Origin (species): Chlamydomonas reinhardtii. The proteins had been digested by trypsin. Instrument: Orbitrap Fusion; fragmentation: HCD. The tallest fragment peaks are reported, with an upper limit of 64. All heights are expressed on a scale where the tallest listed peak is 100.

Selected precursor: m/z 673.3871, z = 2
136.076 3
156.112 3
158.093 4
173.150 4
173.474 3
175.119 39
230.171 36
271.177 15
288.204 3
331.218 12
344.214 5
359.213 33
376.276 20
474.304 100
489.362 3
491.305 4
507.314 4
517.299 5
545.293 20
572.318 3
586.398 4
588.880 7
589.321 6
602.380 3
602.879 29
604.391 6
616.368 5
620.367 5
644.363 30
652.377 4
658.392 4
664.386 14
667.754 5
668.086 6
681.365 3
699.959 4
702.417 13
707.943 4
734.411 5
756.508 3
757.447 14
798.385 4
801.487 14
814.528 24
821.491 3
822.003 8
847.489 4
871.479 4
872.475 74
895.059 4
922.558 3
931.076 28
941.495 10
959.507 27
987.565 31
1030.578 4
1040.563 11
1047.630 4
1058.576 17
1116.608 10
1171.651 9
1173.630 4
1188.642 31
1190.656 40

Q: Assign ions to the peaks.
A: y1 = 175.119, y2 = 288.204, y4 = 474.304, y6 = 702.417, y7 = 801.487, y8 = 987.565, b1 = 359.213, b2 = 545.293, b3 = 644.363, b4 = 757.447, b5 = 872.475, b6 = 959.507, b7 = 1058.576, b8 = 1171.651, y1-NH3 = 158.093, y2-NH3 = 271.177, b6-H2O = 941.495, b7-H2O = 1040.563, a1 = 331.218, a2 = 517.299, a3 = 616.368, a7 = 1030.578, parent-H2O²⁺ = 664.386, intact tag = 230.171

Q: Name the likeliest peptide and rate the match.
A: [+229.1629]-EWVLDSVIR, near certain

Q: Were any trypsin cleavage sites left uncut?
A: No missed sites.